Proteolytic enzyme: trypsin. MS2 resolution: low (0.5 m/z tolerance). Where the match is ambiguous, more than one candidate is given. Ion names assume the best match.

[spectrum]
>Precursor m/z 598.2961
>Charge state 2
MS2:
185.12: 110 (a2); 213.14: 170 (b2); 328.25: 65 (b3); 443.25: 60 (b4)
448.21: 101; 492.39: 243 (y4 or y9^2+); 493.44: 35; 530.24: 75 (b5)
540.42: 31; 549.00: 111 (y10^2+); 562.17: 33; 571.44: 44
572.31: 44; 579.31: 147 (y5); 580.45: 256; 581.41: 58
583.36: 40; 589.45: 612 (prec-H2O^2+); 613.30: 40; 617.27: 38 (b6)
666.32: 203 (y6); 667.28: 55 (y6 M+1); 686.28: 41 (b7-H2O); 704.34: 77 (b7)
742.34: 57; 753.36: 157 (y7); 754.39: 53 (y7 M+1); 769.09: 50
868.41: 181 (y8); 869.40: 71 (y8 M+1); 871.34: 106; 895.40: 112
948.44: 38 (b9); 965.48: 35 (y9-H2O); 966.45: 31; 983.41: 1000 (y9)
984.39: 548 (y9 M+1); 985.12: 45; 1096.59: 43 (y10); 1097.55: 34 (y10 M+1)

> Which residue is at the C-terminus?
Lysine (K).

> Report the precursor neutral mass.
1194.578 Da [(m/z − 1.00728) × 2].

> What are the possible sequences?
{"VLDDSSSPFTK": 0.99}

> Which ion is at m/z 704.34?
Ion b7 is the peak at m/z 704.34: the first 7 residues (VLDDSSS), charge 1+.

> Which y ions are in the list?
y5, y6, y7, y8, y9 and y10.

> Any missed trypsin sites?
Count: 0.

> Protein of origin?
Acyl-CoA synthetase short-chain family member 3, mitochondrial (A0A8W8N0W1), residues 76 to 86; it is shared, with other genes numbering 2.